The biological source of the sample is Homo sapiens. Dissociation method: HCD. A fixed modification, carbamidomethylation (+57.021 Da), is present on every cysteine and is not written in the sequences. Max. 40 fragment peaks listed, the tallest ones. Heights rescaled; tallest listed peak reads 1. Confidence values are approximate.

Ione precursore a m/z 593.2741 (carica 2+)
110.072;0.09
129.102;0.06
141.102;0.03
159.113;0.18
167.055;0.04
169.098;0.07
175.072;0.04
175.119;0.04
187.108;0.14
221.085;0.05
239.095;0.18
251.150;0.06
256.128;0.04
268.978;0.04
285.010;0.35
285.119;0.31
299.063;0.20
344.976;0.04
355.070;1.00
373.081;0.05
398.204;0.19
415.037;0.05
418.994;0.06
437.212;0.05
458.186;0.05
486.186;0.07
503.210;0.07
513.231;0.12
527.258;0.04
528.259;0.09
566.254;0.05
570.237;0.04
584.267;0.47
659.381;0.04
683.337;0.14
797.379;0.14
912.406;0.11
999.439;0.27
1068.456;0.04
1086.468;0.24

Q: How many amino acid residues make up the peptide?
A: Peptide length = 11 residues.

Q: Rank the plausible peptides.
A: VSSDNVADLHE
P(correct): 0.99

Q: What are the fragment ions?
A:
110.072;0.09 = Imm-H
129.102;0.06 = none
141.102;0.03 = none
159.113;0.18 = a_2
167.055;0.04 = none
169.098;0.07 = b_2-18
175.072;0.04 = int. SS
175.119;0.04 = none
187.108;0.14 = b_2
221.085;0.05 = none
239.095;0.18 = none
251.150;0.06 = int. LH
256.128;0.04 = b_3-18
268.978;0.04 = none
285.010;0.35 = none
285.119;0.31 = y_2
299.063;0.20 = none
344.976;0.04 = none
355.070;1.00 = none
373.081;0.05 = none
398.204;0.19 = y_3
415.037;0.05 = none
418.994;0.06 = none
437.212;0.05 = int. ADLH
458.186;0.05 = none
486.186;0.07 = b_5-17
503.210;0.07 = b_5
513.231;0.12 = y_4
527.258;0.04 = none
528.259;0.09 = none
566.254;0.05 = y_5-18
570.237;0.04 = none
584.267;0.47 = y_5
659.381;0.04 = none
683.337;0.14 = y_6
797.379;0.14 = y_7
912.406;0.11 = y_8
999.439;0.27 = y_9
1068.456;0.04 = y_10-18
1086.468;0.24 = y_10